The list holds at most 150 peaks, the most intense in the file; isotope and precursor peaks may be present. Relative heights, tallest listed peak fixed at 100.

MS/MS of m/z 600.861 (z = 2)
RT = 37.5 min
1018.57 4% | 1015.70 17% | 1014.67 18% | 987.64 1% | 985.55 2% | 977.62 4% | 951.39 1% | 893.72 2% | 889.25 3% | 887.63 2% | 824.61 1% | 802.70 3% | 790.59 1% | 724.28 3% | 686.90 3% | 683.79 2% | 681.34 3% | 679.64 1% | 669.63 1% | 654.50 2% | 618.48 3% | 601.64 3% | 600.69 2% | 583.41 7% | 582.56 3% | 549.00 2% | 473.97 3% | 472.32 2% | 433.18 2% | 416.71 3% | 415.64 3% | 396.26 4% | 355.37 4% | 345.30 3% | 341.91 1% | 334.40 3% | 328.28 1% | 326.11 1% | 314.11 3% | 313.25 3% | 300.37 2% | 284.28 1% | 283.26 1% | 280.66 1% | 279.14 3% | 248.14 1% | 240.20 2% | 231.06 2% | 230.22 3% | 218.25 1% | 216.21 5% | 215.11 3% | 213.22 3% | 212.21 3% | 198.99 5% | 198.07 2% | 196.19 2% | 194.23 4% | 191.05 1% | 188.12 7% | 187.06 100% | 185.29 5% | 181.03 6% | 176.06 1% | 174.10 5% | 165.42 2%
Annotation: y2 +PA at 187.06, y6 at 583.41, b6 at 618.48, b8 +PS at 802.70, b10 +VL at 1014.67
Candidate: GKPHVVPSVLPA 40%; else another sequence or form 60%

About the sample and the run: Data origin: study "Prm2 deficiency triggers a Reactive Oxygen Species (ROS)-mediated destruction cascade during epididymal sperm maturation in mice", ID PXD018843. Sample: Mus musculus. The study asks how loss of protamine 2 causes secondary sperm defects in mice. Epididymal sperm proteomes of Prm2-deficient, heterozygous and wild-type males were compared by label-free quantitative proteomics. Cleaved with trypsin. Instrument and fragmentation method: LTQ Orbitrap Elite, CID. The fragment scans are low resolution (about ±0.5 m/z).